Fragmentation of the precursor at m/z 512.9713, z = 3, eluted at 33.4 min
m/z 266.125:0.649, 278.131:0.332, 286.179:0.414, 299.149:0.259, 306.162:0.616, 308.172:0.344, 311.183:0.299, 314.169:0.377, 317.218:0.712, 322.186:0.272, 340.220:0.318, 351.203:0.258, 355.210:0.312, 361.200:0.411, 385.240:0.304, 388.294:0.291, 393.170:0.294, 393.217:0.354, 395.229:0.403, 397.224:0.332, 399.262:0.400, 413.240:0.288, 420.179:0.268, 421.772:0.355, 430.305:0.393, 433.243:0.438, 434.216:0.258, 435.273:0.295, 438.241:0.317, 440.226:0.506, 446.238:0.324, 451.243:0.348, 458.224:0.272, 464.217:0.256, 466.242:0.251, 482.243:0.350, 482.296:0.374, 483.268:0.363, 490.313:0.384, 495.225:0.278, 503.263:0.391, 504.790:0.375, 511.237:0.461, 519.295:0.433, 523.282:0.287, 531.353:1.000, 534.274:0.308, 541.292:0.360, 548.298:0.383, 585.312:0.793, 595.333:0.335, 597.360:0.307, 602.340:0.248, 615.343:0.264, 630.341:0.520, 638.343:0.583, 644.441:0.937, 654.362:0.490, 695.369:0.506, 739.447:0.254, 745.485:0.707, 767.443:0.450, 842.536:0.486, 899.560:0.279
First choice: HQKPFGPTITIAVK
Estimated confidence: 99%
Mods: none
Elemental formula: C72H117N19O18
Calculated mass: 1535.8824 Da
Mass error: +6.3 ppm
Share of listed intensity explained: 32%
Bond coverage: 8 of 13
Measured neutral mass: 1535.892 Da
Order taken from the database: H1-Q2, K3-F5, A12-K14
Interpreted peaks: y3+ +AVK at 317.218, y4+ +I at 430.305, y5+ +T at 531.353, y6+ +I at 644.441, y7+ +T at 745.485, y8+ +P at 842.536, y8++ at 421.772, y9+ +G at 899.560, b2+ +HQ at 266.125, b5+ +KPF at 638.343, b6+ +G at 695.369, b11-NH3++ at 602.340, int(TIA) at 286.179, int(ITIA) at 399.262, int(PTIT) at 413.240, int(PTITIA) at 597.360

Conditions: The sample originates from Hordeum vulgare. The sample: strain: Morex. Digestion enzyme: trypsin. The instrument in this experiment was maXis.